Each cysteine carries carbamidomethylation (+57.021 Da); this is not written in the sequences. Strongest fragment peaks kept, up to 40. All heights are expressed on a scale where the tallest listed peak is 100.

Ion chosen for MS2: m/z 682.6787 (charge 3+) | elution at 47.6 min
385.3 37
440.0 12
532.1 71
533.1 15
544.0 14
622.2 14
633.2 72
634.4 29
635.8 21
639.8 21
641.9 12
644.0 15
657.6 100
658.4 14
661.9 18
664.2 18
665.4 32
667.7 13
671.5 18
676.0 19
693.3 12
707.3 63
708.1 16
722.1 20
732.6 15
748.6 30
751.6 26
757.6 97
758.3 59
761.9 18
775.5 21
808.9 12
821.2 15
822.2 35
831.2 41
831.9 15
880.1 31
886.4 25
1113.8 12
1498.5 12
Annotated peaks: y3 +PIR 385.3, y4 +F 532.1, y5 +T 633.2, y12++ 661.9, b10++ 622.2, b11++ +A 657.6, b12++ +V 707.3, b13++ +T 757.6, b14++ +F 831.2, b15++ +P 880.1, y4 13C 533.1, y5 13C 634.4
Leading candidate: FHFYEGYGLEAVTFPIR
Match probability: 0.90
Next best: -
PTMs: none
Formula: C100H136N22O25
Monoisotopic mass: 2045.0047 Da
Protein match: Purine nucleoside phosphorylase (C8U37_10758, A0A2T5ILJ2)
Protein positions: 83-99
Precursor neutral mass: 2045.014 Da
Order taken from the database: F1-E5, G6-E10, I16-R17

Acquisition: Species of origin: Trichococcus patagoniensis. The sample: strain: DSM 18806T; material: cells; treatment: growth at 30 °C; extract: French press lysate, in-gel tryptic digest; fraction: gel slice c. Protease used: trypsin. Mass spectrometer: LTQ Orbitrap. Fragmentation method: CID. The fragment scans are low resolution (about ±0.5 m/z).